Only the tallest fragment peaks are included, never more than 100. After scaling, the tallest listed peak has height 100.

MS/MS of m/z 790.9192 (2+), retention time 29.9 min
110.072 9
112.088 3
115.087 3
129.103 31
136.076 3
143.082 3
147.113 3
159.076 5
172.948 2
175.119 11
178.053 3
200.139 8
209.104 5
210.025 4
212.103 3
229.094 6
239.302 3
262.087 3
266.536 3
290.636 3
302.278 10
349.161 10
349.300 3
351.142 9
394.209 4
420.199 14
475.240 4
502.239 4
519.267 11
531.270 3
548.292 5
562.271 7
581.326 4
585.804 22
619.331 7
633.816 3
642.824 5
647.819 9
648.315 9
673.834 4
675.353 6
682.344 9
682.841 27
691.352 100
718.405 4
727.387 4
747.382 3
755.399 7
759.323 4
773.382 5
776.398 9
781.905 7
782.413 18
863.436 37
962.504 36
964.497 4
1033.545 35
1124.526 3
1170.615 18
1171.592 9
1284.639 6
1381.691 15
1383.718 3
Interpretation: AKPNHAVSTLSGGWR 0.99
Calculated mass: 1579.8219 Da
Precursor mass error: +1.2 ppm
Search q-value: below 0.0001
From protein: Elongation factor 3 (Esi_0003_0273, D7FW62)
Protein's organism: Ectocarpus siliculosus
Measured neutral mass: 1579.824 Da
Residues whose order the peaks leave open: G12-W14
Assigned peaks: 691.35 y13^2+, 863.44 y8, 962.50 y9, 1033.55 y10, 682.84 y13-NH3^2+, 585.80 y11^2+, 782.41 p-NH3^2+, 1381.69 y13, 420.20 internal PNHA, 175.12 y1, 519.27 internal PNHAV, 349.16 internal PNH, 776.40 y7, 110.07 imm(H), 682.34 y13-H2O^2+, 200.14 b2, 781.91 p-H2O^2+, 755.40 y14^2+, 619.33 b6, 562.27 y5, 675.35 y6, 1284.64 y12, 548.29 b5, 209.10 internal HA, 642.82 y12^2+, 718.41 b7, 475.24 y4, 394.21 b4-NH3, 212.10 internal PN, 531.27 b5-NH3, 633.82 y12-H2O^2+, 112.09 imm(R-NH3)

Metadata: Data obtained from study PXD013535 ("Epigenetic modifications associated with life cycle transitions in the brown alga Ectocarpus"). Derived from Ectocarpus siliculosus. Sample conditions: strain: Ec32; material: histones from isolated nuclei; extract: acid-extracted histones, SDS-PAGE gel band, protease digest. Digested with trypsin. Recorded with HCD fragmentation (instrument: Q Exactive HF-X).